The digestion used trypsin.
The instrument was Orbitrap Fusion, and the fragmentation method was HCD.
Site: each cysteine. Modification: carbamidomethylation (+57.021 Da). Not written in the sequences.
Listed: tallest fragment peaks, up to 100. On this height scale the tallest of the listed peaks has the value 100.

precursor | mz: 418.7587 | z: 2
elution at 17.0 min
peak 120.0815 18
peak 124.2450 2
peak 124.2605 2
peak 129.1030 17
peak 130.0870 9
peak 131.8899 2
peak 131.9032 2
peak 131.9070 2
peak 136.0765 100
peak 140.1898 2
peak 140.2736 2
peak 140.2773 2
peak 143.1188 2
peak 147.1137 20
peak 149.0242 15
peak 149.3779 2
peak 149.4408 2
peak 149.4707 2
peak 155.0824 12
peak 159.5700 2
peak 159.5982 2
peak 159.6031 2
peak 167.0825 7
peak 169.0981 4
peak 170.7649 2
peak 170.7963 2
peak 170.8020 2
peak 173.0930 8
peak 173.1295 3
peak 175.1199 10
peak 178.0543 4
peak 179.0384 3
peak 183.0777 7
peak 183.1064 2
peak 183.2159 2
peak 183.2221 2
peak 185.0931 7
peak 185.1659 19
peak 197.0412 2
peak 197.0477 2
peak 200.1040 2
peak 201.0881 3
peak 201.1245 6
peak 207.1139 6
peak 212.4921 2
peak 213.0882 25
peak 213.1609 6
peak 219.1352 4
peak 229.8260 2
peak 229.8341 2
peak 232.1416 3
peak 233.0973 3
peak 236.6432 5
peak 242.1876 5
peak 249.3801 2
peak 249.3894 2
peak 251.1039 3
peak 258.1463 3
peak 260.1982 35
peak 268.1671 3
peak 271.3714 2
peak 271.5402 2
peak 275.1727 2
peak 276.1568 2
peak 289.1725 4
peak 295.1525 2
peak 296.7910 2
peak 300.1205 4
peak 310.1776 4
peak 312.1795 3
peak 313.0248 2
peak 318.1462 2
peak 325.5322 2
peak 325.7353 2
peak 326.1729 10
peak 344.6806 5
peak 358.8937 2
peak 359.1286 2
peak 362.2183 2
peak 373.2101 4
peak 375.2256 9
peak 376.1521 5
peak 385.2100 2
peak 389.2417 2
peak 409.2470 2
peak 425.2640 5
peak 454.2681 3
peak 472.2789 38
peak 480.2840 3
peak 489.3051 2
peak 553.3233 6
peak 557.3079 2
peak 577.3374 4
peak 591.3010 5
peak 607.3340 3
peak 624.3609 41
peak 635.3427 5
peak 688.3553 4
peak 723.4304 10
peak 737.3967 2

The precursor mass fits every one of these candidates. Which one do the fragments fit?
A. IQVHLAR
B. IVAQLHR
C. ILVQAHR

Option B, IVAQLHR. Per candidate, the matched b and y ions number 3 for A, 8 for B and 4 for C.

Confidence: secure, 99%
Annotated peaks: y1 at 175.12, a2 at 185.17, b2 at 213.16, y2-17 at 295.15, y2 at 312.18, y6^2 at 362.22, y3 at 425.26, y4 at 553.32, y5-17 at 607.33, y5 at 624.36, y6 at 723.43